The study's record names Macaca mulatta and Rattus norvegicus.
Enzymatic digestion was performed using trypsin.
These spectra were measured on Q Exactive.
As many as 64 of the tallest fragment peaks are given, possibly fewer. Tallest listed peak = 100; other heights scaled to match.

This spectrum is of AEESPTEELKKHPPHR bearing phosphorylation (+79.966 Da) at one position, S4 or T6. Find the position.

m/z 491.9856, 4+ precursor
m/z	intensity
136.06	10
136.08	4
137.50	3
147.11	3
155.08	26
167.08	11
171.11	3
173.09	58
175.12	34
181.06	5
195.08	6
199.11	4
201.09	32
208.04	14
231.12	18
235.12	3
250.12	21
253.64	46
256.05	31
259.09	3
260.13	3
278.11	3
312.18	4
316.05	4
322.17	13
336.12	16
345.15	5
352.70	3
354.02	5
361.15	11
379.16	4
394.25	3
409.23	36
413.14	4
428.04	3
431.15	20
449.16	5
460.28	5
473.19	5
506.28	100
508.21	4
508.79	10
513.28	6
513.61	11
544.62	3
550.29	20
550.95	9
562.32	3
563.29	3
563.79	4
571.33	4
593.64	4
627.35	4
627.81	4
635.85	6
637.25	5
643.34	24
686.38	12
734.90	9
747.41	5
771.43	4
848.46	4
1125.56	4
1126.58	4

Modification at S4 explains y11²⁺ at 686.38 and y12²⁺ at 734.90; modification at T6 does not. The site of modification is S4; the peptide is AEES[Phospho]PTEELKKHPPHR.

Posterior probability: 99%
Marked peaks:
- 175.12: y1
- 312.18: y2
- 409.23: y3
- 506.28: y4
- 253.64: y4²⁺
- 643.34: y5
- 322.17: y5²⁺
- 771.43: y6
- 571.33: y9²⁺
- 635.85: y10²⁺
- 686.38: y11²⁺
- 734.90: y12²⁺
- 201.09: b2
- 562.32: y9-H2O²⁺
- 173.09: a2
- 171.11: int(PT-CO)
- 199.11: int(PT)
- 235.12: int(HP)
- 259.09: int(EE)